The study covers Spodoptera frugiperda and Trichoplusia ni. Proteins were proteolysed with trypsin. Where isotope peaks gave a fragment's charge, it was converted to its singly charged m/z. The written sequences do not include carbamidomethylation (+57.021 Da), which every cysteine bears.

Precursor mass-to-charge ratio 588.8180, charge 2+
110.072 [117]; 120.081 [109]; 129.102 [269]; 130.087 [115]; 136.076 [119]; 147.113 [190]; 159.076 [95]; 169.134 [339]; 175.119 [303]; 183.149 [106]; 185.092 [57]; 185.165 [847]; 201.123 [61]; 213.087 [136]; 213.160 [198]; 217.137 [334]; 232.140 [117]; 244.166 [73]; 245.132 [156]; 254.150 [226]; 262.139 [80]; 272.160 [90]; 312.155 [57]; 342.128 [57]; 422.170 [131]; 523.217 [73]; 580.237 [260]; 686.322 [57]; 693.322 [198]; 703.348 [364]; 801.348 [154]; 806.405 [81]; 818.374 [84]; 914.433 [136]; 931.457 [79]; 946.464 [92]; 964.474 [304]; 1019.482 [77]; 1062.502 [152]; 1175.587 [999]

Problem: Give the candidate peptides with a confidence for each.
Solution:
- VIGTLLGTCDK 99%

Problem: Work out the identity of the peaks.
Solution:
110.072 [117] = unknown; 120.081 [109] = unknown; 129.102 [269] = y1-H2O; 130.087 [115] = y1-NH3; 136.076 [119] = unknown; 147.113 [190] = y1; 159.076 [95] = unknown; 169.134 [339] = unknown; 175.119 [303] = unknown; 183.149 [106] = unknown; 185.092 [57] = unknown; 185.165 [847] = a2; 201.123 [61] = unknown; 213.087 [136] = unknown; 213.160 [198] = b2; 217.137 [334] = unknown; 232.140 [117] = unknown; 244.166 [73] = unknown; 245.132 [156] = unknown; 254.150 [226] = int(IGT-H2O); 262.139 [80] = y2; 272.160 [90] = int(IGT); 312.155 [57] = unknown; 342.128 [57] = unknown; 422.170 [131] = y3; 523.217 [73] = y4; 580.237 [260] = y5; 686.322 [57] = unknown; 693.322 [198] = y6; 703.348 [364] = unknown; 801.348 [154] = unknown; 806.405 [81] = y7; 818.374 [84] = unknown; 914.433 [136] = unknown; 931.457 [79] = unknown; 946.464 [92] = y9-H2O; 964.474 [304] = y9; 1019.482 [77] = unknown; 1062.502 [152] = unknown; 1175.587 [999] = unknown

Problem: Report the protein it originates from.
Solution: Eukaryotic translation initiation factor 3 subunit F (LOC118267366, A0A2H1WCK4, Spodoptera frugiperda), residues 31 to 41.

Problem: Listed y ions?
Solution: y1, y2, y3, y4, y5, y6, y7 and y9.

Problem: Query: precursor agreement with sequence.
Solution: The expected m/z is 588.8183, making the error -0.5 ppm.

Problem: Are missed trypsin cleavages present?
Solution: No missed cleavages.